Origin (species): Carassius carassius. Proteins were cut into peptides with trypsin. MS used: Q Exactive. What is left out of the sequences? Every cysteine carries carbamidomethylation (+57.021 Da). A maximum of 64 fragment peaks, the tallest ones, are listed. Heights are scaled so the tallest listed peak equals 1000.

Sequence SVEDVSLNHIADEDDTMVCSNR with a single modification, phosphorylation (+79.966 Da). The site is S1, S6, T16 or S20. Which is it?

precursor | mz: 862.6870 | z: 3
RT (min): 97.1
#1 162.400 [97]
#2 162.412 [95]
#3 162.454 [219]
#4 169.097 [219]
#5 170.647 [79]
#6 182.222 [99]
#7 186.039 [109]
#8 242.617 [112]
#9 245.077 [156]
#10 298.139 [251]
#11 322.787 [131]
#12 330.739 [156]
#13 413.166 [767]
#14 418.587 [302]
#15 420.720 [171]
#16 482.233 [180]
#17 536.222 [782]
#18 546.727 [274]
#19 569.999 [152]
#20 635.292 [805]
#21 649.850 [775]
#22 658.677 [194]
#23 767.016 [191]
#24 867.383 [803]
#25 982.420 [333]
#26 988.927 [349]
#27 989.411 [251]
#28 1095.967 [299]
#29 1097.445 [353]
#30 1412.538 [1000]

When tested against y17++ at 988.927 and y19++ at 1095.967, the placement at S1 holds and the placement at S6 does not. Ion evidence (y7 at 867.383, y9 at 1097.445 and y12 at 1412.538) fits S1, not T16. The ion evidence from y5 at 635.292, y7 at 867.383 and y12 at 1412.538 matches a modified S1 and not a modification on S20. The modification is located at S1, i.e. S[+79.9663]VEDVSLNHIADEDDTMVCSNR.

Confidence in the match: confident
Peaks accounted for: 169.10 -> b2-H3PO4 | 245.08 -> ED internal | 298.14 -> b3-H3PO4 | 413.17 -> b4-H3PO4 | 482.23 -> b9-H3PO4++ | 536.22 -> y4 | 635.29 -> y5 | 867.38 -> y7 | 982.42 -> y8 | 988.93 -> y17++ | 1095.97 -> y19++ | 1097.45 -> y9 | 1412.54 -> y12